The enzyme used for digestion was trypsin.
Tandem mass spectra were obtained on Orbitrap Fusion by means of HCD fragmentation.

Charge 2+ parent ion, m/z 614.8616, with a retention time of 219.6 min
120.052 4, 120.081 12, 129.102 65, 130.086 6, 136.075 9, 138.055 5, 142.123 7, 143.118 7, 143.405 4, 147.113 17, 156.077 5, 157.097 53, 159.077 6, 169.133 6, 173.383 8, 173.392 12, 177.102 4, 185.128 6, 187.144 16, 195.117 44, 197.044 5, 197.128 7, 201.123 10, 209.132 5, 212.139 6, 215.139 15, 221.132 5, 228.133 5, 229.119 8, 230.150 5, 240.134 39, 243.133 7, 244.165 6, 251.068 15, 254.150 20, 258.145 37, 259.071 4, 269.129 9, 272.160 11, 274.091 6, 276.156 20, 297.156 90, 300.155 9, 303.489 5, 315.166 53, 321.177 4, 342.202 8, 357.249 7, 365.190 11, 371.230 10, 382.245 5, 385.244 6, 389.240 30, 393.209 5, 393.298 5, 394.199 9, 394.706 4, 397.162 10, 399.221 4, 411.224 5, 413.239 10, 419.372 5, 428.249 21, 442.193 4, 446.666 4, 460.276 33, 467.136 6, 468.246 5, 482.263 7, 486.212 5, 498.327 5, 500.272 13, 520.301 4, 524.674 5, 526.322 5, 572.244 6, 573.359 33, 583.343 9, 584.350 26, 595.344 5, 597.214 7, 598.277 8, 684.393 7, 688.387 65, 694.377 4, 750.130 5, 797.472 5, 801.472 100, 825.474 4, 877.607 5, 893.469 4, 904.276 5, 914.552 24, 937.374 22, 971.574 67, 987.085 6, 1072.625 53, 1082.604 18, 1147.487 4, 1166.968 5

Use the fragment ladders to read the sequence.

For precursor m/z 614.8616 and charge 2+: neutral mass 1227.709 Da.

y series, C-terminal residue first, counted from water plus a proton (19.018):
y1 147.113: +128.095 = K
y2 276.156: +129.043 = E
y3 389.240: +113.084 = L/I
y4 460.276: +71.036 = A
y5 573.359: +113.083 = L/I
y6 688.387: +115.028 = D
y7 801.472: +113.085 = L/I
y8 914.552: +113.080 = L/I
y9 971.574: +57.022 = G
y10 1072.625: +101.051 = T
From the final y ion to the full peptide (MH+): 156.09 = maybe R, or G + V; order not shown

b ladder from the N-terminus, baseline proton = 1.007:
b? 157.097: +156.090 = maybe R, or G + V; order not shown
b? 258.145: +101.048 = T
b? 315.166: +57.021 = G
b? 428.249: +113.083 = L/I
b? 1082.604: +654.355 = a gap that this step does not resolve
How far from the last b ion to MH+ minus water? 128.10 = K

From these steps alone: (156.090 Da)TGLLDLALEK. I and L are not distinguished.

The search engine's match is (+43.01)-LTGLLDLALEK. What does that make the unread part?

(+43.01)-L weighs 156.090, for the gap of 156.090.
Peptide mass: 1227.707 Da (calculated).

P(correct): 90%
Marked peaks: 147.113 [y1+]; 276.156 [y2+]; 389.240 [y3+]; 460.276 [y4+]; 573.359 [y5+]; 688.387 [y6+]; 801.472 [y7+]; 914.552 [y8+]; 971.574 [y9+]; 1072.625 [y10+]; 157.097 [b1+]; 258.145 [b2+]; 315.166 [b3+]; 428.249 [b4+]; 1082.604 [b10+]; 130.086 [y1-NH3+]; 371.230 [y3-H2O+]; 240.134 [b2-H2O+]; 297.156 [b3-H2O+]; 129.102 [a1+]; 230.150 [a2+]; 159.077 [internal-TG]; 185.128 [internal-LA]; 201.123 [internal-LD-CO]; 215.139 [internal-LE-CO]; 229.119 [internal-LD]; 243.133 [internal-LE]; 254.150 [internal-TGL-H2O]; 272.160 [internal-TGL]; 300.155 [internal-DLA]; 342.202 [internal-LLD]; 385.244 [internal-TGLL]; 399.221 [internal-GLLD]; 413.239 [internal-LDLA]